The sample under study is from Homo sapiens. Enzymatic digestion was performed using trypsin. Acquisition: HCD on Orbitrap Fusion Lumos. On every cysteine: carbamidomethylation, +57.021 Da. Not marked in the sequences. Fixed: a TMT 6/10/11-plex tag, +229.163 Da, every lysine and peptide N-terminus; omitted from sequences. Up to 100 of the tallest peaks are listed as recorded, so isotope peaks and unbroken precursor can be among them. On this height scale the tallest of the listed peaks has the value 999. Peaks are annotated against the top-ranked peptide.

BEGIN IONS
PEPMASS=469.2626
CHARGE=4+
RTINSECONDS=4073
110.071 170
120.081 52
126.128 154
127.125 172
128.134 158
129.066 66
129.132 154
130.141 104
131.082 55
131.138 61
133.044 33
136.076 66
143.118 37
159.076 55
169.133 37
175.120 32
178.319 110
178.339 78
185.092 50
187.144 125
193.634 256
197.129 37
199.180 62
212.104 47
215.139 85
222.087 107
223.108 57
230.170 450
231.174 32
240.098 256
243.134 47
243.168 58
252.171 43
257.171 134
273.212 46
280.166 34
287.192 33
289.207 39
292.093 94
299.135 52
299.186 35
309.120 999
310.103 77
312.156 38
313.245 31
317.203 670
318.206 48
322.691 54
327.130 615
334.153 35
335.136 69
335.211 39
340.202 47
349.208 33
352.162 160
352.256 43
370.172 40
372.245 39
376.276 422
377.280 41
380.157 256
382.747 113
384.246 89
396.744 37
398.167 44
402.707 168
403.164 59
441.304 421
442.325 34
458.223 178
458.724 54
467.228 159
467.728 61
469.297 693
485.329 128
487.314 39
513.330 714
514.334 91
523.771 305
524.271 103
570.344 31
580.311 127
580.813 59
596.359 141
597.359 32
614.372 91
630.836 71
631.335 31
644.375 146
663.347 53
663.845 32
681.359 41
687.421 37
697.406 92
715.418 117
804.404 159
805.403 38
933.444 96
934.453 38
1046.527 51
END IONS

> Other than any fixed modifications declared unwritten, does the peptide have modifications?
No, none to report.

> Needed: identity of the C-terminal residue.
K = lysine.

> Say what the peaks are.
110.071 = H immonium | 126.128 = reporter | 127.125 = reporter | 128.134 = reporter | 129.132 = reporter | 130.141 = reporter | 131.138 = reporter | 133.044 = C(cam) immonium | 169.133 = int. PV-CO | 187.144 = int. TL-CO | 197.129 = int. PV | 215.139 = int. TL | 230.170 = whole tag | 231.174 = whole tag M+1 | 243.134 = int. LE | 257.171 = y(2)^2 | 289.207 = a(1) | 317.203 = b(1) | 318.206 = b(1) M+1 | 322.691 = y(3)^2 | 376.276 = y(1) | 377.280 = y(1) M+1 | 402.707 = y(4)^2 | 403.164 = int. LEC | 458.223 = y(5)-H2O^2 | 458.724 = y(5)-H2O^2 M+1 | 467.228 = y(5)^2 | 467.728 = y(5)^2 M+1 | 485.329 = a(3) | 523.771 = y(6)^2 | 524.271 = y(6)^2 M+1 | 580.311 = y(7)^2 | 580.813 = y(7)^2 M+1 | 596.359 = b(4)-H2O | 597.359 = b(4)-H2O M+1 | 614.372 = b(4) | 630.836 = y(8)^2 | 631.335 = y(8)^2 M+1 | 644.375 = y(3) | 681.359 = y(9)^2 | 687.421 = a(5) | 697.406 = b(5)-H2O | 715.418 = b(5) | 804.404 = y(4) | 805.403 = y(4) M+1 | 933.444 = y(5) | 934.453 = y(5) M+1 | 1046.527 = y(6)

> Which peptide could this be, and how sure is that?
SPVTTLLECMHK - almost certain, 99%